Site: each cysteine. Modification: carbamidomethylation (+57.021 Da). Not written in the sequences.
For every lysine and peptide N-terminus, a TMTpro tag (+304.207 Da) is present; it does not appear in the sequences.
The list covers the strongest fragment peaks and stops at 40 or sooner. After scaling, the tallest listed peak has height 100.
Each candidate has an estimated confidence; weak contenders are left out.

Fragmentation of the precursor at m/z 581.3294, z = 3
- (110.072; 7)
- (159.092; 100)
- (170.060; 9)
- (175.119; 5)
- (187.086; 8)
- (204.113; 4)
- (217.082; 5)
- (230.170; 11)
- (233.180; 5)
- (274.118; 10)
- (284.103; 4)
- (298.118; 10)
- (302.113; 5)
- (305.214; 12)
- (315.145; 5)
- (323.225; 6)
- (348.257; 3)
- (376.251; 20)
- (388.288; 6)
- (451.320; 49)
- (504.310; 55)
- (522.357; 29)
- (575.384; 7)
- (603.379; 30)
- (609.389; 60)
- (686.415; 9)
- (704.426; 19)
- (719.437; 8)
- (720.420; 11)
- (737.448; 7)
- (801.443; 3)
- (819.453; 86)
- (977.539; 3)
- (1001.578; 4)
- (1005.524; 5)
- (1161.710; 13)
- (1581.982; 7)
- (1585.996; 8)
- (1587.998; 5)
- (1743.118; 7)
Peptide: AQVTDWQSAK (confident, 99%)
Modifications: only the fixed ones
Calculated mass: 1740.9656 Da
Precursor error: +0.5 ppm
From protein: Glutathione peroxidase (GPX4, A0A9F2R3F2)
Protein's organism: Python bivittatus
Neutral mass: 1740.966 Da
Marked peaks:
159.092  imm(W)
217.082  int(TD)
274.118  int(DW-CO)
302.113  int(DW)
305.214  cleaved tag
315.145  int(WQ)
348.257  a1
376.251  b1
451.320  y1
504.310  b2
522.357  y2
575.384  a3
603.379  b3
609.389  y3
686.415  b4-H2O
704.426  b4
719.437  y4-H2O
720.420  y4-NH3
737.448  y4
801.443  b5-H2O
819.453  b5
977.539  a6
1005.524  b6

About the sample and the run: Taxon: Python bivittatus. Sample details: material: heart ventricle tissue; mixed: pooled feeding timepoints (TMT multiplex). Proteins were digested with trypsin. Instrument of acquisition: Q Exactive HF-X. Note that fragments of known charge are reported as if singly charged.